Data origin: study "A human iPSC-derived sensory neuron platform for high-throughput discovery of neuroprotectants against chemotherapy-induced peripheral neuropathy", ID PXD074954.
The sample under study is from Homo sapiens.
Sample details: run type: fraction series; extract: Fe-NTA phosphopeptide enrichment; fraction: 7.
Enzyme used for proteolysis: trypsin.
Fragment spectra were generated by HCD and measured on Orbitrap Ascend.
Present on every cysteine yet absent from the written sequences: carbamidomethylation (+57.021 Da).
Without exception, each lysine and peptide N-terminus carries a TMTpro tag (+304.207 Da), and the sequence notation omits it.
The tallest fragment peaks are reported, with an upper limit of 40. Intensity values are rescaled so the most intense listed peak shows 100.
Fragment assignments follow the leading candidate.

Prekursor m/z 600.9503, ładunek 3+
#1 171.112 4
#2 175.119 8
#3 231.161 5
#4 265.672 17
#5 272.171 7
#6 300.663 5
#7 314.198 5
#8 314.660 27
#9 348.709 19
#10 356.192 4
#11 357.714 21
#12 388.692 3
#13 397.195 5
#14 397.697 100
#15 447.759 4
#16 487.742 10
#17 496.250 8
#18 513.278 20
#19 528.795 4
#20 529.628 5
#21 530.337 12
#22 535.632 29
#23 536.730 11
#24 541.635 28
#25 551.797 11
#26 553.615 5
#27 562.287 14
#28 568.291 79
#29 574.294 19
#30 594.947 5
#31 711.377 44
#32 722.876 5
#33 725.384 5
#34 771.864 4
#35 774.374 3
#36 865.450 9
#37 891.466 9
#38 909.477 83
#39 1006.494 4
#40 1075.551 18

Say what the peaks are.
m/z 175.12: y1
m/z 231.16: b1++
m/z 265.67: b2-H3PO4++
m/z 314.20: b3-H3PO4++
m/z 314.66: b2++
m/z 356.19: y7++
m/z 397.70: b4-H3PO4++
m/z 496.25: y5-NH3
m/z 513.28: y5
m/z 530.34: b2-H3PO4
m/z 536.73: b6-H2O++
m/z 568.29: parent-H3PO4+++
m/z 594.95: parent-H2O+++
m/z 711.38: y7
m/z 891.47: y9-H2O
m/z 909.48: y9
m/z 1075.55: y11-H3PO4

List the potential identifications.
RS(+79.97)PS(+79.97)PTPTPGPSR (very strong)